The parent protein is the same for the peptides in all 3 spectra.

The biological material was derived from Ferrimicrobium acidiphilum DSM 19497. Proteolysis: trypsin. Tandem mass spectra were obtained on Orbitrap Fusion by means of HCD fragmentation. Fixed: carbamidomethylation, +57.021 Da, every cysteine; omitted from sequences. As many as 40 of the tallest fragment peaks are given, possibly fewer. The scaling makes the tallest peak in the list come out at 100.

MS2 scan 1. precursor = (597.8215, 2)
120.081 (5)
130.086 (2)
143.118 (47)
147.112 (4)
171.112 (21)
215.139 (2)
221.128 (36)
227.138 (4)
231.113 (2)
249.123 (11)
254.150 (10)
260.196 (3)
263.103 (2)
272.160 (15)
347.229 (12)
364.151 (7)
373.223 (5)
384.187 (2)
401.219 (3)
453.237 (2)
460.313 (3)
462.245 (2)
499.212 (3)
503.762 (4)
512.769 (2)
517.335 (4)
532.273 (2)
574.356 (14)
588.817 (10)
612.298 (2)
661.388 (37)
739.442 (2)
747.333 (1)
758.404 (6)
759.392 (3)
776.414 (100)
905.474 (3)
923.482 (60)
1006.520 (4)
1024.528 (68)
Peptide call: GITFDSGGLSLK [0.99]
Assignments: y8 at 776.414 | y10 at 1024.528 | y9 at 923.482 | a2 at 143.118 | y7 at 661.388 | TF-CO internal at 221.128 | b2 at 171.112 | b3 at 272.160 | y6 at 574.356 | y3 at 347.229 | TF internal at 249.123 | precursor-H2O 2+ at 588.817 | b3-H2O at 254.150 | TFD internal at 364.151 | y8-H2O at 758.404 | immonium F at 120.081 | y5 at 517.335 | y10-H2O at 1006.520 | y10-H2O 2+ at 503.762 | y1 at 147.112 | b4-H2O at 401.219 | y4 at 460.313 | y2 at 260.196 | y8-NH3 at 759.392 | y9-H2O at 905.474 | FD internal at 263.103 | y10 2+ at 512.769 | y9-H2O 2+ at 453.237 | y1-NH3 at 130.086 | TF-H2O internal at 231.113 | y9 2+ at 462.245 | IT internal at 215.139

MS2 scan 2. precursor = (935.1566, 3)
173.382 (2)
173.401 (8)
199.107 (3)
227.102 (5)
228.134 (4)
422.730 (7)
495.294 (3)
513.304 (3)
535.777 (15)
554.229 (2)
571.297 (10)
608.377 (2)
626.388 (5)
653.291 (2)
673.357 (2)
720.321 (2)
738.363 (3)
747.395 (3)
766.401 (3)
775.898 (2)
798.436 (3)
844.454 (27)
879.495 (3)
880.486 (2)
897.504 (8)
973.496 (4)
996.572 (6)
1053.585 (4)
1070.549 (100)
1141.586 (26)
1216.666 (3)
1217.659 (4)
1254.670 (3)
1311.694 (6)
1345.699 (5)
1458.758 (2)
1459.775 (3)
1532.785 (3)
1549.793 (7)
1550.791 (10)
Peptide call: VQATLIDGVVGYEFGIAPEPTTEQLR [0.99]
Assignments: y9 at 1070.549 | y7 at 844.454 | y10 at 1141.586 | y9 2+ at 535.777 | y10 2+ at 571.297 | b15 13C at 1550.791 | b9 at 897.504 | y7 2+ at 422.730 | b15 at 1549.793 | y12 at 1311.694 | b10 at 996.572 | PE internal at 227.102 | b6 at 626.388 | b13 at 1345.699 | b2 at 228.134 | b11 at 1053.585 | y8 at 973.496 | b5 at 513.304 | b9-H2O at 879.495 | b5-H2O at 495.294 | b12 at 1216.666 | y11 at 1254.670 | b8 at 798.436 | y6 at 747.395 | PT internal at 199.107 | b9-NH3 at 880.486 | y13 at 1458.758 | b6-H2O at 608.377

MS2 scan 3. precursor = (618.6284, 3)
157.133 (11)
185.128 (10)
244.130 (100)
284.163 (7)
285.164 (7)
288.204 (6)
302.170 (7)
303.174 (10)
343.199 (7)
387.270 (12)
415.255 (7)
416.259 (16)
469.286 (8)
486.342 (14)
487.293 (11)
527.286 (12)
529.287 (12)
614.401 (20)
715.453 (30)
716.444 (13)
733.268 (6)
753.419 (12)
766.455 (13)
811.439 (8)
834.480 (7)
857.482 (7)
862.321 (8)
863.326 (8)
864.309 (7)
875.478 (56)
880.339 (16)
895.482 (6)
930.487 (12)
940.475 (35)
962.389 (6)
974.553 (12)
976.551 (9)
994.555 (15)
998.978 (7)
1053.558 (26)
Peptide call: TNEDADSFVCTQVVLR [0.99]
Assignments: y7 at 875.478 | y6 at 715.453 | y5 at 614.401 | b8 at 880.339 | y4 at 486.342 | y8 at 974.553 | y3 at 387.270 | b8-H2O 13C at 863.326 | b8-H2O at 862.321 | y7-H2O at 857.482 | y2 at 288.204 | b7 at 733.268 | b9-NH3 at 962.389

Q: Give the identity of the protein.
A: Probable cytosol aminopeptidase (pepA, A0A0D8FY16).

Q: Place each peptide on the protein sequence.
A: VQATLIDGVVGYEFGIAPEPTTEQLR (31-56), TNEDADSFVCTQVVLR (105-120), GITFDSGGLSLK (223-234).

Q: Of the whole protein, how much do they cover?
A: 54 of 454 residues covered (12%).